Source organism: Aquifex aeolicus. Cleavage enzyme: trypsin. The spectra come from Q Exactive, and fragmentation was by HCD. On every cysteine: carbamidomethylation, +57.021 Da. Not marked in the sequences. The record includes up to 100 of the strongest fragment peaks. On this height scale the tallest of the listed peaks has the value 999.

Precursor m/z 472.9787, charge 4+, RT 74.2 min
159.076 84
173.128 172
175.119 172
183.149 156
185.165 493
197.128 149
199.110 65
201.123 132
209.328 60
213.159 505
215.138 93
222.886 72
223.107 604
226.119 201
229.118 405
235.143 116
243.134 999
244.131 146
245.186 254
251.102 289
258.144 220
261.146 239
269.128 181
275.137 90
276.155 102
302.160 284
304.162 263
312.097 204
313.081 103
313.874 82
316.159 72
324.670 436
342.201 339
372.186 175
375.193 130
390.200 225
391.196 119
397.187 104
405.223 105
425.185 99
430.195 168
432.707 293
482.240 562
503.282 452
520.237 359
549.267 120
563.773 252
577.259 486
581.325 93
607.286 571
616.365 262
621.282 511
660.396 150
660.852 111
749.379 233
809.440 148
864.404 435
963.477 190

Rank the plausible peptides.
1) GEKDFVSYVDKTSEER: confident, 99%

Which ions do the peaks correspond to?
607.286 is y10 2+, 482.240 is y8 2+, 621.282 is y5, 577.259 is b5, 864.404 is y7, 520.237 is y4, 432.707 is y7 2+, 304.162 is y2, 563.773 is y9 2+, 749.379 is y6, 963.477 is y8, 175.119 is y1, 430.195 is b4, 375.193 is y6 2+, 549.267 is a5, 391.196 is internal KDF, 159.076 is a2

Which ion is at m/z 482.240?
m/z 482.240 is labelled y8 2+, which refers to the last 8 residues (VDKTSEER), charge 2+.

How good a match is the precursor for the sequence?
Error in ppm: +0.3 (calculated m/z 472.9785).

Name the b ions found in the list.
b4 and b5.